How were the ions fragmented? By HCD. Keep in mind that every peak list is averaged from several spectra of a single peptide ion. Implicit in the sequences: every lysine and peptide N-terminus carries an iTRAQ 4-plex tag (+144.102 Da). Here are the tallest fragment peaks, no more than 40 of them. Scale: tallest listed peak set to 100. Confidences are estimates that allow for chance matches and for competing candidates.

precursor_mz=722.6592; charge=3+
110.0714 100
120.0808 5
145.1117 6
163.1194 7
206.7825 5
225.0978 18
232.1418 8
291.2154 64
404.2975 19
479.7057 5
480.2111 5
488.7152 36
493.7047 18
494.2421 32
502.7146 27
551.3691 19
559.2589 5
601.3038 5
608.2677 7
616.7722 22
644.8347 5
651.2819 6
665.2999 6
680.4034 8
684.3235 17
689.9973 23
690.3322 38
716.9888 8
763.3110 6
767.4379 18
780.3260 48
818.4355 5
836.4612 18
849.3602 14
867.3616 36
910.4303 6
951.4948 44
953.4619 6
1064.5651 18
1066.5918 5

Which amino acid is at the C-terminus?
K, that is, lysine.

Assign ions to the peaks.
291.22 y1 +K, 404.30 y2 +L, 551.37 y3 +F, 680.40 y4 +E, 767.44 y5 +S, 232.14 b1 +S, 494.24 b3 +FD, 608.27 b4 +N, 665.30 b5 +G, 780.33 b6 +D, 867.36 b7 +S, 502.71 b8 2+ +H, 559.26 b9 2+ +L, 616.77 b10 2+ +D, 836.46 y6-H3PO4, 951.49 y7-H3PO4, 1064.57 y8-H3PO4, 644.83 y10-H3PO4 2+, 763.31 b6-NH3, 849.36 b7-H2O, 493.70 b8-H2O 2+, 651.28 b11-H3PO4 2+, 690.00 precursor-H3PO4 3+, 716.99 precursor-NH3 3+, 225.10 SH internal, 110.07 H immonium, 120.08 F immonium, 145.11 intact tag, 690.33 precursor-H3PO4 3+ 13C

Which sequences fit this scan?
SFDNGDSHLDS[Phospho]SEFLK
Estimated probability: 0.95

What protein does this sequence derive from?
Follistatin-related protein 1 (Fstl1, Q62356), residues 153 to 168.

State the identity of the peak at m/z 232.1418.
The peak at m/z 232.1418 comes from b1, that is, the first residue (S), charge 1+.